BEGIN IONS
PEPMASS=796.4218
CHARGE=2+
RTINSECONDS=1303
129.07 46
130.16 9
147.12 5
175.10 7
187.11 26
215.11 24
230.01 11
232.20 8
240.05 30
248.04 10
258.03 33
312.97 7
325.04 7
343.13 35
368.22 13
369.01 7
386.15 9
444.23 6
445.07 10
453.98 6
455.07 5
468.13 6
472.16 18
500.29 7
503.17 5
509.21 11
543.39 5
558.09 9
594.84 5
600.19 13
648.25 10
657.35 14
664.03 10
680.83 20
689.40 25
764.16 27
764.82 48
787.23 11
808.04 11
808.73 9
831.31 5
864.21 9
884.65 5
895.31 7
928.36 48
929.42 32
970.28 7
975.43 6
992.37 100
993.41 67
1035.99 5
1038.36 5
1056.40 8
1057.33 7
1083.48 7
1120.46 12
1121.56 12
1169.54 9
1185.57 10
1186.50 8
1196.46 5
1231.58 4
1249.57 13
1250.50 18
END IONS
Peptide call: TLQEKPSSVLNM[Oxidation]TK
Certainty: 0.99
Chemical formula: C67H118N18O24S | Intensity explained: 49% | Backbone bonds with an ion: 9 of 13 | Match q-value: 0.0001 | Observed mass: 1590.829 Da
Peak labels: y1 (147.12), y2 (248.04), y4 (509.21), y8 (895.31), y9 (992.37), y10 (1120.46), y11 (1249.57), y12(2+) (689.40), b2 (215.11), b3 (343.13), b4 (472.16), b5 (600.19), b9 (970.28), b10 (1083.48), y1-H2O (129.07), y2-H2O (230.01), y9-NH3 (975.43), y11-H2O (1231.58), b3-H2O (325.04), a2 (187.11), a4 (444.23), a11 (1169.54), precursor-H2O(2+) (787.23), y9 isotope (993.41)

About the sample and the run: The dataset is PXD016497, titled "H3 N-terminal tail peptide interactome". Sample origin: Xenopus laevis. Sample conditions: material: egg extract; extract: biotinylated H3.3 N-terminal tail peptide pull-down, streptavidin beads. Peptides were produced with trypsin as the protease. Fragmentation: HCD; instrument: Orbitrap Fusion. Expect fragment mass errors of up to 0.5 m/z.